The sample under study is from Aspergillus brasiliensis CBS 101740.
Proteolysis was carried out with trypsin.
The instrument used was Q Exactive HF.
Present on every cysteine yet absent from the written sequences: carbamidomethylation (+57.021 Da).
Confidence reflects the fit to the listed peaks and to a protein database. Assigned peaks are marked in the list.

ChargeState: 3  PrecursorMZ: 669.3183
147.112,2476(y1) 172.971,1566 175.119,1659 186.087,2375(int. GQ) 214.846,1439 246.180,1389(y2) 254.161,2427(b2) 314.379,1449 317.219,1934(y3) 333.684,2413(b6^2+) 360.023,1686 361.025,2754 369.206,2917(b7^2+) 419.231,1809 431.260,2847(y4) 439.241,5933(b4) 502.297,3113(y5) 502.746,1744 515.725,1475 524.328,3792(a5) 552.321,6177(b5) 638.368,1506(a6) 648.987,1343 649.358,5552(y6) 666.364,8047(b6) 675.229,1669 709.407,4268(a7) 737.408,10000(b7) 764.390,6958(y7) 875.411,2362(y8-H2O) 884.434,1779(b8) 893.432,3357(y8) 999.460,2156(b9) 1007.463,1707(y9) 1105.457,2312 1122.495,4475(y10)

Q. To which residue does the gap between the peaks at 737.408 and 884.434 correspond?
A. The observed gap, 147.026, agrees with the residue mass of methionine (M) with oxidation, 147.035.

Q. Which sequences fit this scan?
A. RPGQINAM[Oxidation]DNEDFANAVK
Probability correct: 0.99

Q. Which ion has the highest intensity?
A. Peak at m/z 737.408, assigned b7: the first 7 residues (RPGQINA), charge 1+.

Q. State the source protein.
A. Isochorismatase-like domain-containing protein (ASPBRDRAFT_66469, A0A1L9UFA3), residues 84 to 101.